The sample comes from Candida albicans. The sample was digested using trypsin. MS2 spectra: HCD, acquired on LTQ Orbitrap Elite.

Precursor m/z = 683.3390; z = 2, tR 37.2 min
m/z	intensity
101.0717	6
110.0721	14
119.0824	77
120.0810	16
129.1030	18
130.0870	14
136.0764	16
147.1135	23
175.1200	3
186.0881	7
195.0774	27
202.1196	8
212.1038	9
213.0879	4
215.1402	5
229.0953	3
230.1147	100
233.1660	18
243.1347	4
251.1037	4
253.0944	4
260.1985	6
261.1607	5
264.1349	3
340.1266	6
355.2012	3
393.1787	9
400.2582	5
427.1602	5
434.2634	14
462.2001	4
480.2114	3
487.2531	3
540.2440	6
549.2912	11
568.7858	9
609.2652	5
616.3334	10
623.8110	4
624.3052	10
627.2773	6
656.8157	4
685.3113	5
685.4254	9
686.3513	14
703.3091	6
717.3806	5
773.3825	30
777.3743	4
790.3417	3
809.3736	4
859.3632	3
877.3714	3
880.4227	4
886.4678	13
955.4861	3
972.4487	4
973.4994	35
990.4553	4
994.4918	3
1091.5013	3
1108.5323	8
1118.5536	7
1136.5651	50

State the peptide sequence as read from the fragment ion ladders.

The precursor is at m/z 683.3390, its charge is 2+, and its neutral mass is 1364.663 Da.

y-ion ladder, read starting at the C-terminus, from H2O plus a proton (19.018):
y1 147.1135: +128.0957 = K
y2 260.1985: +113.0850 = L/I
y4 434.2634: +174.0649 = possibly S + S
y5 549.2912: +115.0278 = D
y6 686.3513: +137.0601 = H
y7 773.3825: +87.0312 = S
y8 886.4678: +113.0853 = L/I
y9 973.4994: +87.0316 = S
y10 1136.5651: +163.0657 = Y
Remaining mass between the last y ion and MH+: 229.11 = possibly Q + T

b series, read from the N-terminus, beginning at a proton (1.007):
b2 230.1147: +229.1074 = possibly Q + T
b3 393.1787: +163.0640 = Y
b4 480.2114: +87.0327 = S

Together the steps give [229.1074 Da]YSLSHD[174.0649 Da]LK, with each open stretch written as its mass. L is written for L/I.

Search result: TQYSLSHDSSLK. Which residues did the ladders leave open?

TQ accounts for the 229.1074 gap (calc. 229.106).
SS accounts for the 174.0649 gap (calc. 174.064).
Its calculated mass is 1364.657 Da, and the precursor gives 1364.663.

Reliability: 99%
Marked peaks: {"y1": 147.1135, "y2": 260.1985, "y4": 434.2634, "y5": 549.2912, "y6": 686.3513, "y7": 773.3825, "y8": 886.4678, "y9": 973.4994, "y9 2+": 487.2531, "y10": 1136.5651, "y10 2+": 568.7858, "b2": 230.1147, "b3": 393.1787, "b4": 480.2114, "y1-H2O": 129.1030, "y1-NH3": 130.0870, "y9-H2O": 955.4861, "y10-H2O": 1118.5536, "y11-H2O 2+": 623.8110, "y11-NH3 2+": 624.3052, "b2-H2O": 212.1038, "b2-NH3": 213.0879, "b4-H2O": 462.2001, "a2": 202.1196, "int YS": 251.1037, "int HD": 253.0944, "int SHD": 340.1266, "int SHDS": 427.1602, "immonium Q": 101.0717, "immonium H": 110.0721, "immonium Y": 136.0764}